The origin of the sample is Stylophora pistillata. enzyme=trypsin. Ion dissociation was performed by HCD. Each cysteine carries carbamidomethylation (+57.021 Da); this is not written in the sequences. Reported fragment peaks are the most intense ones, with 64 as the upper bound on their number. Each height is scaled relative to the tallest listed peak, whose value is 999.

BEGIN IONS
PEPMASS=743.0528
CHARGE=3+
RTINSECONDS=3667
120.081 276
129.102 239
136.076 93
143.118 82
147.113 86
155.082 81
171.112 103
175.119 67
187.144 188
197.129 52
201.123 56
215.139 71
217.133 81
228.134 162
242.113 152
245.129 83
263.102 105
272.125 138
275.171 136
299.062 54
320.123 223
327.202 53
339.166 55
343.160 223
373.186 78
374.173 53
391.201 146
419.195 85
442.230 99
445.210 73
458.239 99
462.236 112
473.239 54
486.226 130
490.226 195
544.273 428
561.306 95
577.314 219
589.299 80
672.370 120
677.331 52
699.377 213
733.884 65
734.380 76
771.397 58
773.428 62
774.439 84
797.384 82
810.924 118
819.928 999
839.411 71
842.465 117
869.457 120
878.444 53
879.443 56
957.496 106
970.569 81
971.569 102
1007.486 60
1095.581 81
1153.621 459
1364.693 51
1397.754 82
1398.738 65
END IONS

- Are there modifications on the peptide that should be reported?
  No, there is none to report.

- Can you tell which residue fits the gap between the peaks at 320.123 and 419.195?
  The match is valine (V): gap 99.072, residue mass 99.068.

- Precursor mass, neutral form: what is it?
  2226.137 Da, where the mass equals 3 times (m/z − 1.00728).

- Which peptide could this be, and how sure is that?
  #1 FDGVAVPGSPFPVDVAKPGDAGK, very strong, 99%

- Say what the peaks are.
  y1 +K 147.113; y3 +AG 275.171; y6 +PGD 544.273; y7 +K 672.370; y9 +VA 842.465; y10 +D 957.496; y12 +PV 1153.621; y12²⁺ 577.314; y14 +PF 1397.754; y14²⁺ 699.377; y16²⁺ +GS 771.397; y17²⁺ +P 819.928; y18²⁺ +V 869.457; b2 +FD 263.102; b3 +G 320.123; b4 +V 419.195; b5 +A 490.226; b6 +V 589.299; y1-H2O 129.102; y15-H2O²⁺ 733.884; y15-NH3²⁺ 734.380; y17-H2O²⁺ 810.924; a5 462.236; a6 561.306; int. VA-CO 143.118; int. PG 155.082; int. VA 171.112; int. VP 197.129; int. PF-CO 217.133; int. GVA 228.134; int. PGS 242.113; int. PF 245.129; int. DGV 272.125; int. GVAV 327.202; int. PGSP 339.166; int. DGVA 343.160; imm F 120.081

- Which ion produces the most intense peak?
  Peak at m/z 819.928, assigned y17²⁺: the last 17 residues (PGSPFPVDVAKPGDAGK), charge 2+.

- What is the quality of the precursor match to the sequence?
  The expected m/z is 743.0513, making the error +2.0 ppm.

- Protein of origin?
  Filamin-A (Flna, A0A2B4S6V6), residues 1075 to 1097.